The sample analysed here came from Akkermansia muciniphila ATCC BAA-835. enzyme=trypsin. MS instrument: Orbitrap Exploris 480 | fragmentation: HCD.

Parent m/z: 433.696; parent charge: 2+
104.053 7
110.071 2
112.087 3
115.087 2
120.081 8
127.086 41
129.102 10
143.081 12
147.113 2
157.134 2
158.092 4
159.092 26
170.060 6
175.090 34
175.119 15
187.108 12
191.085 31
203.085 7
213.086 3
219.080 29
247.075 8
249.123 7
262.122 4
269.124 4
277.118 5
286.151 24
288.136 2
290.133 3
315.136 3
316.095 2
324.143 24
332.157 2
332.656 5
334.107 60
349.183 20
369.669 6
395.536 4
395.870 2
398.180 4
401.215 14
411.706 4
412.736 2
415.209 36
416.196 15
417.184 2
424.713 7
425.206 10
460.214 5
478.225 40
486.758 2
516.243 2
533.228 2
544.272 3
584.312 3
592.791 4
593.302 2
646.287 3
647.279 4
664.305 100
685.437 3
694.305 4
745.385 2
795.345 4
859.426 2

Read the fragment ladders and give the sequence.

The neutral mass calculated from the precursor m/z 433.696 and charge 2+ is 865.377 Da.

y series, reading in from the C-terminus, initial value water plus a proton (19.018):
y1 175.119: +156.101 = R
y3 349.183: +174.064 = a gap consistent with A + C, or S + S
y4 478.225: +129.042 = E
y5 664.305: +186.080 = W
y6 795.345: +131.040 = M
Last y -> MH+ (whole peptide): 71.04 = A

Result: AMWE<174.064>R, incomplete where a mass is shown.

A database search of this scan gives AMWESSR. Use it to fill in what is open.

- SS: calculated 174.064, observed 174.064
Its calculated mass is 865.375 Da, and the precursor gives 865.377.

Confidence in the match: 99%
Fragment assignments: 104.053 -> imm(M) | 112.087 -> imm(R-17) | 158.092 -> y1-17 | 159.092 -> imm(W) | 175.090 -> a2 | 175.119 -> y1 | 203.085 -> b2 | 324.143 -> y5-17^2 | 332.157 -> y3-17 | 332.656 -> y5^2 | 349.183 -> y3 | 398.180 -> y6^2 | 460.214 -> y4-18 | 478.225 -> y4 | 647.279 -> y5-17 | 664.305 -> y5 | 795.345 -> y6
Probably mixed in: LPDLNTKDPER (3+, m/z 433.23): 401.215 -> y3 | 516.243 -> y4 | 745.385 -> y6 | 859.426 -> y7